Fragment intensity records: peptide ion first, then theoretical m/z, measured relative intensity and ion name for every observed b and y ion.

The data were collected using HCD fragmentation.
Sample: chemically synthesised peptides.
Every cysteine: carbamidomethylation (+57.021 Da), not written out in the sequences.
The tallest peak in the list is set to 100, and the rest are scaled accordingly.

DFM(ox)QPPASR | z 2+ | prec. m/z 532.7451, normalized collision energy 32
- [175.119,5%] y1
- [262.151,2%] y2
- [263.103,6%] b2
- [264.150,5%] y5(2+)
- [401.697,3%] y7(2+)
- [410.138,15%] b3
- [430.241,14%] y4
- [527.294,100%] y5
- [655.352,27%] y6
- [802.388,7%] y7

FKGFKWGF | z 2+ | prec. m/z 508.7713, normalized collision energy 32
- [166.086,100%] y1
- [223.108,15%] y2
- [276.171,31%] b2
- [333.192,25%] b3
- [409.187,13%] y3
- [426.232,5%] b7(2+)
- [435.237,55%] y7(2+)
- [537.282,28%] y4
- [608.355,5%] b5
- [684.350,9%] y5
- [741.372,92%] y6
- [794.435,4%] b6
- [851.456,15%] b7
- [869.467,17%] y7

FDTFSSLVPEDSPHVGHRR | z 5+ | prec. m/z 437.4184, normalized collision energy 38
- [175.119,66%] y1
- [254.481,1%] y6(3+)
- [263.103,23%] b2
- [263.154,6%] y4(2+)
- [286.832,5%] y7(3+)
- [312.688,11%] y5(2+)
- [364.150,19%] b3
- [381.218,25%] y6(2+)
- [429.550,8%] y11(3+)
- [429.744,36%] y7(2+)
- [468.279,12%] y3
- [473.260,100%] y8(2+)
- [500.267,4%] y13(3+)
- [511.219,2%] b4
- [525.300,15%] y4
- [530.773,37%] y9(2+)
- [595.295,52%] y10(2+)
- [624.369,8%] y5
- [643.821,7%] y11(2+)
- [761.428,5%] y6
- [780.354,1%] b14(2+)

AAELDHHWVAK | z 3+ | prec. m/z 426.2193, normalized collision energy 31
- [143.081,69%] b2
- [147.113,63%] y1
- [159.113,4%] y3(2+)
- [218.150,100%] y2
- [272.124,8%] b3
- [317.218,22%] y3
- [320.682,6%] y5(2+)
- [389.211,48%] y6(2+)
- [446.725,21%] y7(2+)
- [503.298,35%] y4
- [530.254,4%] b9(2+)
- [567.788,23%] y9(2+)
- [603.307,28%] y10(2+)
- [637.294,1%] b6
- [640.357,37%] y5
- [774.353,6%] b7
- [777.415,15%] y6
- [892.442,16%] y7
- [1005.526,5%] y8
- [1059.501,4%] b9

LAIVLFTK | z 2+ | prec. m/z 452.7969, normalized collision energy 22
- [147.113,2%] y1
- [185.128,68%] b2
- [248.160,4%] y2
- [298.213,14%] b3
- [360.736,25%] y6(2+)
- [395.229,9%] y3
- [397.281,5%] b4
- [508.313,27%] y4
- [510.365,1%] b5
- [607.381,49%] y5
- [720.465,100%] y6
- [791.503,33%] y7

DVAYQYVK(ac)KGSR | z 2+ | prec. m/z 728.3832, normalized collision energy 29
- [175.119,5%] y1
- [215.103,51%] b2
- [262.151,4%] y2
- [286.140,75%] b3
- [319.172,24%] y3
- [440.256,5%] y7(2+)
- [447.267,22%] y4
- [449.203,16%] b4
- [504.285,17%] y8(2+)
- [577.262,7%] b5
- [585.817,73%] y9(2+)
- [617.373,37%] y5
- [621.336,100%] y10(2+)
- [670.870,20%] y11(2+)
- [716.441,44%] y6
- [740.325,10%] b6
- [839.393,5%] b7
- [879.505,88%] y7
- [1007.563,80%] y8
- [1009.499,1%] b8
- [1170.627,42%] y9
- [1194.615,1%] b10
- [1241.664,30%] y10
- [1281.647,1%] b11

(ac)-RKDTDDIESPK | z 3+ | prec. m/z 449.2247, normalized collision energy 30
- [147.113,23%] y1
- [199.119,16%] b1
- [221.624,10%] b3(2+)
- [244.166,100%] y2
- [272.148,10%] b4(2+)
- [287.166,7%] y5(2+)
- [327.214,7%] b2
- [329.661,45%] b5(2+)
- [331.198,57%] y3
- [387.175,99%] b6(2+)
- [442.241,65%] b3
- [443.717,17%] b7(2+)
- [460.240,76%] y4
- [508.238,12%] b8(2+)
- [543.289,15%] b4
- [551.754,13%] b9(2+)
- [573.324,40%] y5
- [600.281,3%] b10(2+)
- [658.315,32%] b5
- [688.351,49%] y6
- [773.342,61%] b6
- [803.378,17%] y7
- [886.427,8%] b7
- [904.426,2%] y8
- [1015.469,5%] b8
- [1102.501,3%] b9

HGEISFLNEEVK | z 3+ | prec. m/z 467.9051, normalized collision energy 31
- [147.113,22%] y1
- [195.088,17%] b2
- [246.181,29%] y2
- [262.627,4%] b5(2+)
- [324.130,34%] b3
- [375.224,10%] y3
- [437.214,33%] b4
- [504.266,21%] y4
- [514.246,3%] b9(2+)
- [524.246,48%] b5
- [618.309,100%] y5
- [671.315,55%] b6
- [731.393,77%] y6
- [784.399,6%] b7
- [878.462,10%] y7

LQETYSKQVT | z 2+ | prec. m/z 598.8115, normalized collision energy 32
- [120.066,29%] y1
- [219.134,8%] y2
- [242.150,100%] b2
- [347.193,9%] y3
- [371.193,17%] b3
- [472.240,7%] b4
- [475.287,14%] y4
- [562.320,9%] y5
- [725.383,16%] y6
- [826.430,15%] y7
- [955.473,30%] y8
- [978.489,33%] b8

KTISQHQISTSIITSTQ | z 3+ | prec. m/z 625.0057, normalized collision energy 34
- [147.076,100%] y1
- [230.150,1%] b2
- [248.124,40%] y2
- [335.156,4%] y3
- [412.225,18%] b7(2+)
- [436.204,3%] y4
- [468.767,13%] b8(2+)
- [512.283,8%] b9(2+)
- [549.288,2%] y5
- [558.325,2%] b5
- [562.807,9%] b10(2+)
- [606.323,38%] b11(2+)
- [662.865,25%] b12(2+)
- [695.383,9%] b6
- [719.407,6%] b13(2+)
- [823.442,5%] b7
- [936.526,8%] b8
- [1023.558,3%] b9
- [1211.638,4%] b11
- [1324.722,3%] b12

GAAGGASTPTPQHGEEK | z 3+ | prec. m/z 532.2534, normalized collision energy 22
- [129.066,23%] b2
- [200.103,17%] b3
- [257.124,11%] b4
- [276.155,2%] y2
- [314.146,4%] b5
- [385.183,6%] b6
- [412.698,2%] y7(2+)
- [511.749,15%] y9(2+)
- [562.273,10%] y10(2+)
- [605.789,28%] y11(2+)
- [641.307,15%] y12(2+)
- [669.818,43%] y13(2+)
- [670.315,27%] b9
- [698.329,100%] y14(2+)
- [733.847,66%] y15(2+)
- [824.390,3%] y7
- [1022.490,5%] y9

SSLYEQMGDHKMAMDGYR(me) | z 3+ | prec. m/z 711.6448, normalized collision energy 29
- [175.071,8%] b2
- [189.135,1%] y1
- [288.155,11%] b3
- [409.219,13%] y3
- [451.219,2%] b4
- [493.233,6%] y8(2+)
- [524.246,4%] y4
- [561.763,17%] y9(2+)
- [638.785,4%] b11(2+)
- [647.787,18%] y11(2+)
- [655.287,7%] y5
- [704.305,5%] b12(2+)
- [713.307,20%] y12(2+)
- [726.324,10%] y6
- [777.337,18%] y13(2+)
- [841.858,60%] y14(2+)
- [857.364,15%] y7
- [923.389,100%] y15(2+)
- [979.932,23%] y16(2+)
- [985.459,5%] y8
- [1122.518,8%] y9
- [1237.545,1%] y10